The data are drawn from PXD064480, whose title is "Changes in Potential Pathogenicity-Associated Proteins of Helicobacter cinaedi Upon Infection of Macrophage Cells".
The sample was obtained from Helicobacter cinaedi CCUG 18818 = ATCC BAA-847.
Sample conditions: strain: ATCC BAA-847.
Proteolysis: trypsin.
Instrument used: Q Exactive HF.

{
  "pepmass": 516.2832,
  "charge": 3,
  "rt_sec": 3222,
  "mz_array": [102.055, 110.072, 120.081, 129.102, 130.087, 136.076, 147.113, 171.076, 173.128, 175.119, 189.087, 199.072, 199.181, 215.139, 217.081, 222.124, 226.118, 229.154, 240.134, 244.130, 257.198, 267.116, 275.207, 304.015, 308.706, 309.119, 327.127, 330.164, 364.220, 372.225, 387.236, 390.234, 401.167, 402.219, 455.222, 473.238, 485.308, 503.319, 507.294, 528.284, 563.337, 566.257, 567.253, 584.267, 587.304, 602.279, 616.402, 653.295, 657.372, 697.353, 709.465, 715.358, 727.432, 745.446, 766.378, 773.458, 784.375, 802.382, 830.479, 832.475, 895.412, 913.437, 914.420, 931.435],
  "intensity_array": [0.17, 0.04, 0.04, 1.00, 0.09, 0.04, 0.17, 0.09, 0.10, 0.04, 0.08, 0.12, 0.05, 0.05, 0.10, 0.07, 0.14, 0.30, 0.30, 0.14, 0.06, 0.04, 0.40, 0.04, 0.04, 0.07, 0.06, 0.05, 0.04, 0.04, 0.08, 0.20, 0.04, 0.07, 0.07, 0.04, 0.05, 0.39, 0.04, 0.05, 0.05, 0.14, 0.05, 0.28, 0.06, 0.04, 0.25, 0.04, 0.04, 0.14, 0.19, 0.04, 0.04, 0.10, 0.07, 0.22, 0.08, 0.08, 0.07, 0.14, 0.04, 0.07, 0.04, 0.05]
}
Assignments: 147.113 [y1], 275.207 [y2], 390.234 [y3], 503.319 [y4], 616.402 [y5], 308.706 [y5++], 745.446 [y6], 832.475 [y7], 217.081 [b2], 473.238 [b4], 602.279 [b5], 715.358 [b6], 931.435 [b8], 129.102 [y1-H2O], 130.087 [y1-NH3], 257.198 [y2-H2O], 372.225 [y3-H2O], 485.308 [y4-H2O], 727.432 [y6-H2O], 364.220 [y6-H2O++], 657.372 [y11-NH3++], 199.072 [b2-H2O], 327.127 [b3-H2O], 455.222 [b4-H2O], 584.267 [b5-H2O], 697.353 [b6-H2O], 784.375 [b7-H2O], 913.437 [b8-H2O], 914.420 [b8-NH3], 102.055 [a1], 189.087 [a2], 244.130 [DK internal], 330.164 [ELS internal]
Possible sequences:
1. ESQKELSEILDKK - high
Molecular formula: C66H115N17O25; Calculated monoisotopic mass: 1545.8250 Da; Explained intensity: 63%; Cleavages seen: 10 of 12; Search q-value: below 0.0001; Protein: Outer membrane protein (HCBAA847_0796, A0AAI8MLX4)